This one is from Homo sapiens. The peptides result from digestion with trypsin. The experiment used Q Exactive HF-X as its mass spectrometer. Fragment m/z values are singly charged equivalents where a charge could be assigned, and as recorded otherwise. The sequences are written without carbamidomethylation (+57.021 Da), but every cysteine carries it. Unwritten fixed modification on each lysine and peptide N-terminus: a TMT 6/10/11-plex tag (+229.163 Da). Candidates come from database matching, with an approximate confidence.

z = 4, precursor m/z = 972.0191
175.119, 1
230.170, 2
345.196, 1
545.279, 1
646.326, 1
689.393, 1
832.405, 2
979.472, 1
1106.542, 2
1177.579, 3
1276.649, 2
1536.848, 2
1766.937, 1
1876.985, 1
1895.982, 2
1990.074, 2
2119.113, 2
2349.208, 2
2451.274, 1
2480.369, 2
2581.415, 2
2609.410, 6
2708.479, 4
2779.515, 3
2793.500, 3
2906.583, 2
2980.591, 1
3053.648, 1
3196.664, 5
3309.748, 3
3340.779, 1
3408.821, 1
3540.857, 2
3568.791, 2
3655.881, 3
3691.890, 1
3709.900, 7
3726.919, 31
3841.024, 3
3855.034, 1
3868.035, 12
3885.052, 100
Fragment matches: 175.119 -> y(1) | 689.393 -> y(6) | 1106.542 -> y(10) | 1177.579 -> y(11) | 1276.649 -> y(12) | 1876.985 -> y(15) | 1990.074 -> y(16) | 2119.113 -> y(17) | 2349.208 -> y(19) | 2793.500 -> y(21) | 2906.583 -> y(22) | 3053.648 -> y(23) | 3340.779 -> y(25) | 3540.857 -> y(27) | 345.196 -> b(1) | 545.279 -> b(3) | 646.326 -> b(4) | 832.405 -> b(5) | 979.472 -> b(6) | 1536.848 -> b(9) | 1766.937 -> b(11) | 1895.982 -> b(12) | 2480.369 -> b(15) | 2609.410 -> b(16) | 2708.479 -> b(17) | 2779.515 -> b(18) | 2980.591 -> b(20) | 3196.664 -> b(22) | 3309.748 -> b(23) | 3408.821 -> b(24) | 2581.415 -> a(16) | 3885.052 -> p | 230.170 -> tag ion
Best candidate: DAETWFLSKTEELNKEVASNSELVQSSR (confidence 0.99)
Modifications: only the fixed ones
Monoisotopic mass: 3884.0412 Da
Bonds covered: 19 of 27
Source protein: Keratin, type I cytoskeletal 16 (KRT16, P08779)
Taxon: Homo sapiens
Residues whose order the peaks leave open: A2-E3, S8-K9, T10-E11, N14-K15, S19-N20, S21-E22, Q25-S27